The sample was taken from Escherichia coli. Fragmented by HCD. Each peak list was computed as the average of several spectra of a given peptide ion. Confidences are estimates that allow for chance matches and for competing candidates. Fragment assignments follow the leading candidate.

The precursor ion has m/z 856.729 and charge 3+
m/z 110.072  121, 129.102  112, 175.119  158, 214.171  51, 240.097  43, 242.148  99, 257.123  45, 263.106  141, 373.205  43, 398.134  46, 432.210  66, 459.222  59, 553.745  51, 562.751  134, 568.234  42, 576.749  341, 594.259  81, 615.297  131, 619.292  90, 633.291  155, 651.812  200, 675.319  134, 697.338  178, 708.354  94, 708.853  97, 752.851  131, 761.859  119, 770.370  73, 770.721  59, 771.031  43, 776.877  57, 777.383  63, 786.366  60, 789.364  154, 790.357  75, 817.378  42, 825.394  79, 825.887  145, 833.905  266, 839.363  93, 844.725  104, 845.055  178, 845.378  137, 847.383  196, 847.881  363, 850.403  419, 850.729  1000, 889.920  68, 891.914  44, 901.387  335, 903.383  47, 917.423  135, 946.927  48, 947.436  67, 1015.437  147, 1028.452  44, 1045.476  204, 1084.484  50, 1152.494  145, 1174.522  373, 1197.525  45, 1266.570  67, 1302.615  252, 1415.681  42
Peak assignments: y1 = 175.119; y5 = 675.319; y6 = 790.357; y11++ = 708.853; y12++ = 777.383; y14++ = 891.914; b6 = 786.366; b7 = 901.387; b8 = 1015.437; b9 = 1152.494; b9++ = 576.749; b10++ = 633.291; b11++ = 697.338; b12++ = 761.859; b13++ = 825.887; b14++ = 889.920; b15++ = 947.436; b19++ = 1197.525; y8-H2O = 1028.452; y13-H2O++ = 825.394; b9-NH3++ = 568.234; b12-H2O++ = 752.851; b13-NH3++ = 817.378; prec-H2O+++ = 850.729; internal QQ = 257.123; immonium H = 110.072
Ranking: {"EELEREN[Deamidated]NHLKEQQN[Deamidated]GWQER": "60%", "EELERENN[Deamidated]HLKEQQN[Deamidated]GWQER": "35%"}
Too few site-determining ions to place the modification firmly.
Source protein: Cell division protein ZapB (zapB, P0AF36)
Residues: 51-70
Organism: Escherichia coli